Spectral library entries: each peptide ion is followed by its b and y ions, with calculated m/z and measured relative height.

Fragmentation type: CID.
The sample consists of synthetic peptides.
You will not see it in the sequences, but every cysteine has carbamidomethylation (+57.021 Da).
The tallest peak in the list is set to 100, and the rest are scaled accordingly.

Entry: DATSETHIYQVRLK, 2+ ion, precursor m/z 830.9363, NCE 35
260.197	1	y2
288.119	7	b3
375.151	1	b4
416.298	18	y3
428.196	4	b8^2
460.290	1	y7^2
504.194	2	b5
515.366	24	y4
528.819	5	y8^2
573.757	1	b10^2
579.343	19	y9^2
605.241	5	b6
623.291	4	b11^2
643.425	39	y5
643.864	39	y10^2
687.380	26	y11^2
701.341	46	b12^2
737.904	29	y12^2
742.300	35	b7
757.884	42	b13^2
773.423	96	y13^2
806.488	100	y6
855.384	42	b8
919.572	47	y7
1018.448	19	b9
1056.631	46	y8
1146.506	14	b10
1157.679	27	y9
1245.575	15	b11
1286.722	6	y10
1373.754	5	y11
1401.676	3	b12
1474.801	1	y12
1514.760	1	b13

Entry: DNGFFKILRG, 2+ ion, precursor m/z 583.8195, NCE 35
230.077	4	b2
232.140	4	y2
287.099	8	b3
293.705	1	y5^2
345.224	13	y3
355.169	1	b6^2
367.240	2	y6^2
434.167	4	b4
440.774	8	y7^2
458.309	29	y4
468.253	1	b8^2
469.285	28	y8^2
526.306	100	y9^2
546.303	11	b9^2
586.404	2	y5
709.330	1	b6
733.472	40	y6
822.414	6	b7
880.540	5	y7
935.499	2	b8
937.562	7	y8
1051.605	1	y9

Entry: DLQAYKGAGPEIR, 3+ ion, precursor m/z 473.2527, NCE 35
175.119	2	y1
209.126	1	y3^2
229.118	21	b2
257.653	11	y4^2
286.164	10	y5^2
288.203	3	y2
321.682	1	y6^2
350.193	2	y7^2
357.177	13	b3
360.190	3	b6^2
388.701	1	b7^2
414.240	8	y8^2
417.246	4	y3
424.219	6	b8^2
428.214	9	b4
452.730	7	b9^2
495.772	38	y9^2
501.256	1	b10^2
514.298	12	y4
531.291	90	y10^2
565.777	1	b11^2
571.320	14	y5
591.277	4	b5
595.320	100	y11^2
622.320	2	b12^2
642.357	1	y6
651.862	1	y12^2
699.378	4	y7
719.372	1	b6
776.394	3	b7
827.473	1	y8
847.431	3	b8
904.452	2	b9
1130.548	1	b11

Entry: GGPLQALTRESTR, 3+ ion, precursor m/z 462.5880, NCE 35
138.587	1	y2^2
175.119	3	y1
212.103	11	b3
246.624	1	y4^2
276.167	3	y2
325.187	24	b4
363.199	10	y3
375.199	31	y6^2
431.741	27	y7^2
447.761	31	b9^2
453.246	23	b5
467.259	15	y8^2
492.241	24	y4
512.283	10	b10^2
524.283	6	b6
531.289	100	y9^2
555.799	3	b11^2
587.831	46	y10^2
606.323	2	b12^2
636.357	46	y11^2
637.367	16	b7
738.414	2	b8
749.390	1	y6

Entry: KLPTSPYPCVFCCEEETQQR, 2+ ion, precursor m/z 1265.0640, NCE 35
431.236	4	y3
440.287	1	b4
527.319	3	b5
532.284	14	y4
572.297	1	b10^2
624.372	1	b6
661.326	11	y5
743.308	1	y11^2
787.435	10	b7
790.369	14	y6
823.324	1	y12^2
870.383	1	b14^2
871.850	69	y13^2
884.488	3	b8
919.412	7	y7
934.904	1	b15^2
953.382	13	y14^2
999.426	1	b16^2
1044.518	2	b9
1045.424	35	y16^2
1079.442	15	y8
1113.979	3	b18^2
1143.587	6	b10
1178.008	2	b19^2
1239.473	20	y9
1290.655	4	b11
1386.541	44	y10
1450.686	2	b12
1485.610	13	y11
1610.716	1	b13
1645.640	5	y12
1739.759	4	b14
1742.693	100	y13
1868.802	3	b15
1905.756	7	y14
1997.844	5	b16